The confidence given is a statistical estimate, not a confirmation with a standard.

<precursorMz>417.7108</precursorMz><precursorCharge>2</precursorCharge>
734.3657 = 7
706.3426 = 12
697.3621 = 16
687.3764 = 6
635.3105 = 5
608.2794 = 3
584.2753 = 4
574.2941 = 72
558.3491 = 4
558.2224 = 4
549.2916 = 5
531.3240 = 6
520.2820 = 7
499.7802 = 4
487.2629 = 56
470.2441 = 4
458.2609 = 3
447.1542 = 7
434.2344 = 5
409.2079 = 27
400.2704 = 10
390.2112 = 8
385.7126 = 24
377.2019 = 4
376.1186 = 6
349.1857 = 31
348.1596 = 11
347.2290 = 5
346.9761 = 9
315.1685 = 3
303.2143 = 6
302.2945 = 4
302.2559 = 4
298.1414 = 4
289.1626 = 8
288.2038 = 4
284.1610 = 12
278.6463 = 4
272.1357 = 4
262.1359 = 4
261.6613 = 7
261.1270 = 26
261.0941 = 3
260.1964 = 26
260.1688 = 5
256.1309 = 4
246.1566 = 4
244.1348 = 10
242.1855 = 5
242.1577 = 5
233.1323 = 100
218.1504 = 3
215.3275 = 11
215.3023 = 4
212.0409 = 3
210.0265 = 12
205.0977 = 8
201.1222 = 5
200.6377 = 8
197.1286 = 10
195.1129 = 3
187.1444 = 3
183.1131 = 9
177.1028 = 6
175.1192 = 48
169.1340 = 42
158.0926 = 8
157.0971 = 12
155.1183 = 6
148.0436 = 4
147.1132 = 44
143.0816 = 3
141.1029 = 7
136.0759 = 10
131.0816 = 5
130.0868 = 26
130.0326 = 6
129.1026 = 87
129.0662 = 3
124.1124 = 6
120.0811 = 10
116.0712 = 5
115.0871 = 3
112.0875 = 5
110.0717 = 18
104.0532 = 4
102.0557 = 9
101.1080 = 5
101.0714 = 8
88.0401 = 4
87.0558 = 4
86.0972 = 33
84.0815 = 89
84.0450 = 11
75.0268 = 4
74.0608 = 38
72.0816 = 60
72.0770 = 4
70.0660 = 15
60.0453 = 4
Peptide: M[Oxidation]ISPTNR (near certain, 99%)
Modified residues: oxidation on M1; Formula: C33H59N11O12S; Monoisotopic mass: 833.4065 Da; Precursor mass error: +0.6 ppm; Intensity explained: 38%; Backbone bonds with an ion: 6 of 6; Taxon: Ectocarpus siliculosus; Measured neutral mass: 833.407 Da
Peak identities:
| m/z | ion |
|---|---|
| 175.12 | y1 |
| 289.16 | y2 |
| 390.21 | y3 |
| 487.26 | y4 |
| 244.13 | y4++ |
| 574.29 | y5 |
| 687.38 | y6 |
| 261.13 | b2 |
| 348.16 | b3 |
| 158.09 | y1-NH3 |
| 272.14 | y2-NH3 |
| 278.65 | y5-H2O++ |
| 197.13 | b2-CH4SO |
| 284.16 | b3-CH4SO |
| 233.13 | a2 |
| 385.71 | precursor-CH4SO++ |
| 60.05 | S immonium |
| 70.07 | P immonium |
| 74.06 | T immonium |
| 86.10 | L/I immonium |
| 87.06 | N immonium |
| 104.05 | M immonium |
| 112.09 | R-NH3 immonium |
Another precursor seems to contribute: KADMELK, 2+, precursor 417.72. Ions: y1 147.11, y2 260.20, b3 315.17, y4 520.28, y5 635.31, y6 706.34

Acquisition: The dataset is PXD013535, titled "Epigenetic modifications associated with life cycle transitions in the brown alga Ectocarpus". This sample is of Ectocarpus siliculosus origin. Conditions of this sample: strain: Ec32; material: histones from isolated nuclei; extract: acid-extracted histones, SDS-PAGE gel band, protease digest. Protease for the digest: trypsin. Which instrument and fragmentation? Q Exactive HF-X and HCD.